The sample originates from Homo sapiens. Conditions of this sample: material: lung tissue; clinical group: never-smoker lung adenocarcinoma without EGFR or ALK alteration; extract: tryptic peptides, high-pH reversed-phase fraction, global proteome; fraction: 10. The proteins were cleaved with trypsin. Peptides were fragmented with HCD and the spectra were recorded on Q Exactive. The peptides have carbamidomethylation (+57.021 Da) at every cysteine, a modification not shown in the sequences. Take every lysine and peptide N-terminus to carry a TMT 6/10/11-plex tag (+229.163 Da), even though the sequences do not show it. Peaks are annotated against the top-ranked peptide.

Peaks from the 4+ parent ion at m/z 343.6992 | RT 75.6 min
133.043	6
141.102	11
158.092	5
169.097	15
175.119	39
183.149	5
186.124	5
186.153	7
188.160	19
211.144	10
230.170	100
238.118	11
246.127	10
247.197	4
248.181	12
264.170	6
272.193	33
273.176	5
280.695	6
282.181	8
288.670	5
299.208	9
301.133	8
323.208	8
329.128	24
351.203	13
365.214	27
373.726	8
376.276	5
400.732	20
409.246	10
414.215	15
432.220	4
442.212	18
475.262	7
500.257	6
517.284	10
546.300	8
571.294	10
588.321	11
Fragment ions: y1 (175.119) | y4 (517.284) | y5 (588.321) | y6^2 (351.203) | y1-17 (158.092) | y4-17 (500.257) | y5-17 (571.294) | imm(C(cam)) (133.043) | tag ion (230.170)
Interpretation: IPACIAGERR
Reliability: fairly confident, 90%
PTMs: only the fixed ones
Error: +1.6 ppm
Share of listed intensity explained: 37%
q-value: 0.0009
Observed mass: 1370.768 Da